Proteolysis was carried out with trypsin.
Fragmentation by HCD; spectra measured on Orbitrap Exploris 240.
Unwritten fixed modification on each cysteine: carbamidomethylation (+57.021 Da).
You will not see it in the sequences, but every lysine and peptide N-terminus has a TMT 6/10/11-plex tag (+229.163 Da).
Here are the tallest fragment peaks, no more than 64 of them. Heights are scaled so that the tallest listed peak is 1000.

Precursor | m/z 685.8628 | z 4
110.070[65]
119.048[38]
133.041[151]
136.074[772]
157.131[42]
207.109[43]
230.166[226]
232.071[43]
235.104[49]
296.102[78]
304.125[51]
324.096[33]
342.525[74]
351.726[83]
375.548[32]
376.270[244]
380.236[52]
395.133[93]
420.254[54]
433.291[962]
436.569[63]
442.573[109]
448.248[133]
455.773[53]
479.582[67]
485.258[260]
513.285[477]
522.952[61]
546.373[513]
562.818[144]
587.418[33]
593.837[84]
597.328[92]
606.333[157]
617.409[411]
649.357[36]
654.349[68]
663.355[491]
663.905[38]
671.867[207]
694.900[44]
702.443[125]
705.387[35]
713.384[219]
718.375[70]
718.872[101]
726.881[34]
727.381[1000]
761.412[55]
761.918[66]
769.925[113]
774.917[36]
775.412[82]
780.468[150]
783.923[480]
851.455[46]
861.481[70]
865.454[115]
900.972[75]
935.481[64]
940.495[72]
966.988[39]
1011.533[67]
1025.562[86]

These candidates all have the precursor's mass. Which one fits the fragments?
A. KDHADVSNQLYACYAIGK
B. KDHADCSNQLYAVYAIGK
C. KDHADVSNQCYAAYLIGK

The answer is A.

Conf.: 0.99
Identified fragments: 376.270 is y1, 433.291 is y2, 546.373 is y3, 617.409 is y4, 780.468 is y5, 940.495 is y6, 1011.533 is y7, 587.418 is b1, 702.443 is b2, 351.726 is b2²⁺, 420.254 is b3²⁺, 455.773 is b4²⁺, 1025.562 is b5, 513.285 is b5²⁺, 342.525 is b5³⁺, 562.818 is b6²⁺, 375.548 is b6³⁺, 606.333 is b7²⁺, 663.355 is b8²⁺, 442.573 is b8³⁺, 727.381 is b9²⁺, 485.258 is b9³⁺, 783.923 is b10²⁺, 522.952 is b10³⁺, 865.454 is b11²⁺, 900.972 is b12²⁺, 597.328 is b7-H2O²⁺, 654.349 is b8-H2O²⁺, 718.375 is b9-H2O²⁺, 718.872 is b9-NH3²⁺, 774.917 is b10-H2O²⁺, 775.412 is b10-NH3²⁺, 207.109 is int(YA-CO), 232.071 is int(AC), 235.104 is int(YA), 296.102 is int(CY-CO), 324.096 is int(CY), 395.133 is int(YAC), 110.070 is Imm-H, 133.041 is Imm-C(cam), 136.074 is Imm-Y, 230.166 is whole tag